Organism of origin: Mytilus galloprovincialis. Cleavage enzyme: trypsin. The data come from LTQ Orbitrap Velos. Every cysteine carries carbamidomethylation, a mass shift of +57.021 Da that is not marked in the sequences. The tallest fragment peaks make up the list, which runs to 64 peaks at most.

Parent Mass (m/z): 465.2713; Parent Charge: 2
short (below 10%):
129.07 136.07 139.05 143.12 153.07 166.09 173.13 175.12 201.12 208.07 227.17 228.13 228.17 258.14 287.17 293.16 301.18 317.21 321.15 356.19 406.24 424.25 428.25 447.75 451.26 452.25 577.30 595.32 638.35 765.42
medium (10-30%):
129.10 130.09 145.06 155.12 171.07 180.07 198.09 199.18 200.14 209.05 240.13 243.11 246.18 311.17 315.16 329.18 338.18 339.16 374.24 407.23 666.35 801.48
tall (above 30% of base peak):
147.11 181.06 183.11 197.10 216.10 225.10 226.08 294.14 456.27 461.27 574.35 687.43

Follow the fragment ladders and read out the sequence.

The neutral mass of the precursor (m/z 465.2713, 2+) is 928.528 Da.

y series, C-terminal residue first, counted from water plus a proton (19.018):
y1 147.11: +128.09 = K
y2 246.18: +99.07 = V
y3 317.21: +71.03 = A
y4 374.24: +57.03 = G
y5 461.27: +87.03 = S
y6 574.35: +113.08 = L/I
y7 687.43: +113.08 = L/I
y8 801.48: +114.05 = N
From the end of the y ladder to the whole peptide (MH+): 128.06 = Q

b series, read from the N-terminus, starting from a proton (1.007):
b2 243.11: +242.10 = possibly N + Q (order not shown)
b3 356.19: +113.08 = L/I

The peptide in the match is QNLLSGAVK, at 928.534 Da by calculation. The mass differences alone cannot distinguish L from I.

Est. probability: 99%
Peaks accounted for:
461.27	y5
225.10	b2-18
574.35	y6
456.27	precursor-18^2
147.11	y1
216.10	SGA internal
226.08	b2-17
687.43	y7
183.11	LS-18 internal
145.06	SG internal
666.35	b7-18
246.18	y2
339.16	b3-17
198.09	SGA-18 internal
374.24	y4
130.09	y1-17
243.11	b2
129.10	y1-18
240.13	LSG-18 internal
338.18	b3-18
200.14	NL-28 internal
329.18	LSGA internal
199.18	LL-28 internal
801.48	y8
315.16	SGAV internal
595.32	b6-18
765.42	b8-18
356.19	b3
451.26	b4-18
317.21	y3
201.12	LS internal
258.14	LSG internal
428.25	NLLS internal
227.17	LL internal
228.13	NL internal
173.13	LS-28 internal
228.17	y2-18
452.25	b4-17
129.07	GA internal